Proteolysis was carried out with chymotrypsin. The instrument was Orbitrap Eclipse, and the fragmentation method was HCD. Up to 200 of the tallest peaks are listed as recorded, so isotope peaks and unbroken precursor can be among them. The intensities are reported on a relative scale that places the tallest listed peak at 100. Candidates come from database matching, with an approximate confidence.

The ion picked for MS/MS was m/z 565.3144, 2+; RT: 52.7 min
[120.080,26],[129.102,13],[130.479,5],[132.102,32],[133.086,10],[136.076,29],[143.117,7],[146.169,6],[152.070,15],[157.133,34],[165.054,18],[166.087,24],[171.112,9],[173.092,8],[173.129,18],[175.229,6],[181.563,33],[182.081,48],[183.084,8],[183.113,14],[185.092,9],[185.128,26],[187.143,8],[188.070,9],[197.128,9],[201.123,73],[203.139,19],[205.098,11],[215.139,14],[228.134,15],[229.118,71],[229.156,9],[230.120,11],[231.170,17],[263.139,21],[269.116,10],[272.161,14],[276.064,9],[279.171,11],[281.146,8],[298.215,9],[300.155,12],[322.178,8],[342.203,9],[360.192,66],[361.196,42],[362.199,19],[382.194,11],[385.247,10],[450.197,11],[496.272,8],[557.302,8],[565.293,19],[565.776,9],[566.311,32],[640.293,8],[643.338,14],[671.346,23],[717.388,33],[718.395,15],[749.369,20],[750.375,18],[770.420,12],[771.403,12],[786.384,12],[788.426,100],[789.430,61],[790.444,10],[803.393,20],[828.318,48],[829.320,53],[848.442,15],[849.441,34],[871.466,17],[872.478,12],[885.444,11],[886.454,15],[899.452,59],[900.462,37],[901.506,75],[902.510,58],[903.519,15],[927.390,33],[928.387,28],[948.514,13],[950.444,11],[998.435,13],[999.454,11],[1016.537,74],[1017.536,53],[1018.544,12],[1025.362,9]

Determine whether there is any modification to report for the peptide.
No, nothing to report.

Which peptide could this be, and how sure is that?
IDIADRSQVL
P(correct): 99%

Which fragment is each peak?
* 132.10 = y1 +L
* 231.17 = y2 +V
* 717.39 = y6
* 788.43 = y7 +A
* 901.51 = y8 +I
* 1016.54 = y9 +D
* 229.12 = b2 +ID
* 342.20 = b3 +I
* 771.40 = b7
* 899.45 = b8 +Q
* 770.42 = y7-18
* 201.12 = a2
* 871.47 = a8
* 300.16 = internal DIA
* 230.12 = b2 M+1
* 718.40 = y6 M+1
* 789.43 = y7 M+1
* 900.46 = b8 M+1
* 902.51 = y8 M+1
* 903.52 = y8 M+2
* 1017.54 = y9 M+1
* 1018.54 = y9 M+2